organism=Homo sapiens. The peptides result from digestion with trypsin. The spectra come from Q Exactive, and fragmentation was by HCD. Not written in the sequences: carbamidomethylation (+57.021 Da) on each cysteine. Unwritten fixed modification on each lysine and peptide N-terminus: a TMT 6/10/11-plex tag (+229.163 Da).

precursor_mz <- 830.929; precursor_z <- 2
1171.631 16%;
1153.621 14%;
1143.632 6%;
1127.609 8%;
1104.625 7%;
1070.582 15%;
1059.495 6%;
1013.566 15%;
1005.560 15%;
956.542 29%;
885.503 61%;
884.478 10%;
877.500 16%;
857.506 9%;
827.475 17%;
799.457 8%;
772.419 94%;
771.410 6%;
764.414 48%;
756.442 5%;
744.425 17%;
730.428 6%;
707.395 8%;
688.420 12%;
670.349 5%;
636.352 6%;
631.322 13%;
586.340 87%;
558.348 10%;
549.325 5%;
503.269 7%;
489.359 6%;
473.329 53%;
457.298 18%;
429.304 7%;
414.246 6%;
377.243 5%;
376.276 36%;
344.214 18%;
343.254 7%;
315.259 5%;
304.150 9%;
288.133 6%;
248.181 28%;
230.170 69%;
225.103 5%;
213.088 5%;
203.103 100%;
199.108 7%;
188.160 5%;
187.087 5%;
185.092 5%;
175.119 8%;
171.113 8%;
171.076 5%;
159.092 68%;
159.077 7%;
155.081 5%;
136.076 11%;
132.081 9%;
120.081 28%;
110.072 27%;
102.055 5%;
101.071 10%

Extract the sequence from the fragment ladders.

The neutral mass calculated from the precursor m/z 830.929 and charge 2+ is 1659.843 Da.

Starting from a proton (1.007), the b series reads from the N-terminus:
b1 344.214: +343.207 = N with the terminal +229.16
b2 457.298: +113.084 = L/I
b3 586.340: +129.042 = E
b4 772.419: +186.079 = W
b5 885.503: +113.084 = L/I
b6 956.542: +71.039 = A
b7 1013.566: +57.024 = G
b8 1070.582: +57.016 = G
b9 1171.631: +101.049 = T
Step from the last b ion to MH+ less water: 471.21 = residues left unassigned

Sequence with mass gaps: NLEWLAGGT[471.21 Da]. I and L are not distinguished.

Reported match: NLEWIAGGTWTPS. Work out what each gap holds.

Gap 471.21 -> WTPS (471.212)
Peptide mass: 1659.846 Da (calculated).

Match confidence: 99%
What each peak is: y2 203.103, y3 304.150, b1 344.214, b2 457.298, b3 586.340, b4 772.419, b5 885.503, b6 956.542, b7 1013.566, b8 1070.582, b9 1171.631, y2-H2O 185.092, b9-H2O 1153.621, a2 429.304, a3 558.348, a4 744.425, a5 857.506, a9 1143.632, int GT 159.077, int TP-CO 171.113, int TP 199.108, int TW 288.133, E immonium 102.055, W immonium 159.092, tag ion 230.170